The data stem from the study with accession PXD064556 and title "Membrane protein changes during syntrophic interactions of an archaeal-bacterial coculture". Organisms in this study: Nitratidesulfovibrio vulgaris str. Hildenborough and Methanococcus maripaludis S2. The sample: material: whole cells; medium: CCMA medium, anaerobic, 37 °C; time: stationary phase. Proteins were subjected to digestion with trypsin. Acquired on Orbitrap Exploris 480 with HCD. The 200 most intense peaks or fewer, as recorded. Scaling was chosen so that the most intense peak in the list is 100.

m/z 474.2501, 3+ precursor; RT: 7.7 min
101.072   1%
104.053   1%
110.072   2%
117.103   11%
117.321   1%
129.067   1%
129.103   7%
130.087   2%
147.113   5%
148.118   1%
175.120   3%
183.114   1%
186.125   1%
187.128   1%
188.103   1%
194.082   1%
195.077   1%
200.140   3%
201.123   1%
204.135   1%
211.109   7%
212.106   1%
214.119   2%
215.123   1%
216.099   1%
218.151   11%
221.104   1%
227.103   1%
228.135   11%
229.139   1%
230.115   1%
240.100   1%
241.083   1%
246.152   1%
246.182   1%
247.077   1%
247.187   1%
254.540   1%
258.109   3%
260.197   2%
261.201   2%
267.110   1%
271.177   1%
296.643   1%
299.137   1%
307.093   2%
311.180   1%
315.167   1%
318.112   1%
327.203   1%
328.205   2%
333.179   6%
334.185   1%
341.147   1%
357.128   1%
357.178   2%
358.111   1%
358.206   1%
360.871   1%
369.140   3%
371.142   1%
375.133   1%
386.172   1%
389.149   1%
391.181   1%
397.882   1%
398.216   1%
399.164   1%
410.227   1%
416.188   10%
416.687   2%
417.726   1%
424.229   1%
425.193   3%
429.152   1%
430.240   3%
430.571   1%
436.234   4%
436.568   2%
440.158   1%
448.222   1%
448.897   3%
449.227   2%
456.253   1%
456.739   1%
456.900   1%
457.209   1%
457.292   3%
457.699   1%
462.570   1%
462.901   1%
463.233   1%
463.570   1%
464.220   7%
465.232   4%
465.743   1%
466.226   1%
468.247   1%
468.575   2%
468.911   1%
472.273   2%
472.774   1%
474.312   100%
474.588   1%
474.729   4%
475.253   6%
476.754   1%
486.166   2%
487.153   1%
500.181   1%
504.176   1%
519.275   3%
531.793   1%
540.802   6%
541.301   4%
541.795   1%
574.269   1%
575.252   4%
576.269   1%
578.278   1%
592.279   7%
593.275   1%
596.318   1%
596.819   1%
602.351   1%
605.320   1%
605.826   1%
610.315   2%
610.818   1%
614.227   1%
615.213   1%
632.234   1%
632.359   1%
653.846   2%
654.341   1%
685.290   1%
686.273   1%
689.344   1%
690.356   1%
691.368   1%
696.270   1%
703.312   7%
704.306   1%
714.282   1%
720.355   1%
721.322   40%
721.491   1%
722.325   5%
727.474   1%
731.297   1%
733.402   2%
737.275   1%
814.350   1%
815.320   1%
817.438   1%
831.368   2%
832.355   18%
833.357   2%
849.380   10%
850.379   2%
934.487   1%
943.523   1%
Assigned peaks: y1 (147.113) | y2 (204.135) | y6 (602.351) | y9 (943.523) | y9^2 (472.273) | y10^2 (540.802) | y10^3 (360.871) | y11^2 (605.320) | y12^2 (653.846) | y12^3 (436.234) | b2 (212.106) | b3 (341.147) | y1-H2O (129.103) | y1-NH3 (130.087) | y2-H2O (186.125) | y4-NH3^2 (201.123) | y10-H2O^2 (531.793) | y11-H2O^2 (596.318) | b2-NH3 (195.077) | precursor-H2O^3 (468.247) | precursor-NH3^3 (468.575) | Q immonium (101.072) | H immonium (110.072) | y1 iso1 (148.118) | y12^3 iso1 (436.568) | precursor-NH3^3 iso1 (468.911) | y9^2 iso1 (472.774) | y10^2 iso1 (541.301) | y11-H2O^2 iso1 (596.819) | y11^2 iso1 (605.826)
Putative peptide: NPEHGQRPSLTGK 90%
PTMs: none
Precursor mass error: +4.6 ppm
Bond coverage: 7 of 12
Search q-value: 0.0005
Protein's organism: Nitratidesulfovibrio vulgaris
Measured neutral mass: 1419.728 Da
Order not shown by the fragments: G5-R7, P8-T11
Looks chimeric with: VQEQMDAK (2+), giving y2 (218.151) | b2 (228.135) | y3 (333.179) | b3 (357.178) | y4 (464.220) | y5 (592.279) | y6 (721.322) | y7 (849.380)